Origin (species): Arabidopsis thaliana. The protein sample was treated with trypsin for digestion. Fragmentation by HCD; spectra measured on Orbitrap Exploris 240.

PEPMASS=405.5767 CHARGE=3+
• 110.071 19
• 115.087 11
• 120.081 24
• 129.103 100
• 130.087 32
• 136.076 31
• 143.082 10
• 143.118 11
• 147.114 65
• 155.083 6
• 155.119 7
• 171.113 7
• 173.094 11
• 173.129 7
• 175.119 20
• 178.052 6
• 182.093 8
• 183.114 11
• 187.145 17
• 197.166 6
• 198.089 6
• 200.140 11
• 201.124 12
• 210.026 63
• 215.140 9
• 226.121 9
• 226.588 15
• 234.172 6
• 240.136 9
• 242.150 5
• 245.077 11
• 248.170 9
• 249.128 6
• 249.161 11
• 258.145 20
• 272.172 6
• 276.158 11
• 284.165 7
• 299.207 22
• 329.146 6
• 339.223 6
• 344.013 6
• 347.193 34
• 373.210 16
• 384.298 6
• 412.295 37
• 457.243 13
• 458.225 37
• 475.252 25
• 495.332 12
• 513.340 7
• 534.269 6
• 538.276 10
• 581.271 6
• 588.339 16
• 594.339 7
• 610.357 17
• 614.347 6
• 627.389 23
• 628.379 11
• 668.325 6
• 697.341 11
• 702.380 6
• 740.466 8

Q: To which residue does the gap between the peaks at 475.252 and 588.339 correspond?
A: They sit 113.087 apart, and that matches leucine or isoleucine (L/I) (residue mass 113.084).

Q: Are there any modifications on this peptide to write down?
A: No modification to report.

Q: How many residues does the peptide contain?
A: 11 residues.

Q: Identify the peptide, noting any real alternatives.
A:
#1 KAVLTNIQAEK | secure, 99%

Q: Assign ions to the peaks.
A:
  129.10 y1-H2O
  147.11 y1
  412.30 b4
  458.23 y4-NH3
  347.19 y3
  130.09 y1-NH3
  475.25 y4
  627.39 b6
  299.21 b3
  258.15 y2-H2O
  187.15 internal LT-CO
  610.36 b6-NH3
  588.34 y5
  457.24 y4-H2O
  495.33 b5-H2O
  200.14 b2
  143.12 internal AV-CO
  276.16 y2
  183.11 b2-NH3
  215.14 internal LT
  248.17 b5-H2O^2+
  740.47 b7
  513.34 b5
  171.11 internal AV
  702.38 y6
  384.30 a4
  329.15 internal QAE
  242.15 internal IQ

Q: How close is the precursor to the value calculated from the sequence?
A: By calculation the m/z is 405.5750, which means an error of +4.3 ppm.

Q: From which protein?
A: Adenylate kinase 4 (ADK1, O82514), residues 222 to 232 (not unique: other genes encoding it, 2).

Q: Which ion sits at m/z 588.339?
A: The peak at m/z 588.339 comes from y5, that is, the last 5 residues (IQAEK), charge 1+.

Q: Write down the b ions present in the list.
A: b2, b3, b4, b5, b6 and b7.